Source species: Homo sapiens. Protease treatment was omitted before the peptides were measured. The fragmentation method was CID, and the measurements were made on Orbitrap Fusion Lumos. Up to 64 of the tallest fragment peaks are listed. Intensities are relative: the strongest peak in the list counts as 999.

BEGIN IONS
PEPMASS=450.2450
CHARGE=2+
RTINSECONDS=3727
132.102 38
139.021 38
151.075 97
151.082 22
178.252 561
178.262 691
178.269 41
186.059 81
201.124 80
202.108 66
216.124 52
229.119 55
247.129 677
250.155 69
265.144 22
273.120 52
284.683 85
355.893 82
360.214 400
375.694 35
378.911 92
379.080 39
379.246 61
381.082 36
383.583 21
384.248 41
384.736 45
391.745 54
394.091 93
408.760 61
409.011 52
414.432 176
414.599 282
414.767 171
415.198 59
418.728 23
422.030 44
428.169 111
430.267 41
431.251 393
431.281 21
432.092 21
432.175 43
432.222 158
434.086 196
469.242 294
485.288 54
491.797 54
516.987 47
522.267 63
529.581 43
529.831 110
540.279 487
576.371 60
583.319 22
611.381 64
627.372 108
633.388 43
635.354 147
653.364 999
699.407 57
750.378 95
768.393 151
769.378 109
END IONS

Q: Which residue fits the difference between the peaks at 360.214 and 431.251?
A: The distance between the peaks is 71.037, which fits the residue mass of alanine (A), 71.037.

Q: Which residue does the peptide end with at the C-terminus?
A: That is leucine or isoleucine (L/I).

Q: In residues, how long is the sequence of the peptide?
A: Residues: 9.

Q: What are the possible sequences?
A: GQSPVALDI
How sure: confident, 98%
Other candidates: n/a

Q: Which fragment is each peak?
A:
- 132.102: y1
- 229.119: y2-18
- 247.129: y2
- 273.120: b3
- 360.214: y3
- 431.251: y4
- 469.242: b5
- 522.267: b6-18
- 540.279: b6
- 627.372: y6
- 635.354: b7-18
- 653.364: b7
- 750.378: b8-18
- 768.393: b8

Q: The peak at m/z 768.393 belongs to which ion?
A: The peak at m/z 768.393 is assigned to b8, which represents the first 8 residues (GQSPVALD), charge 1+.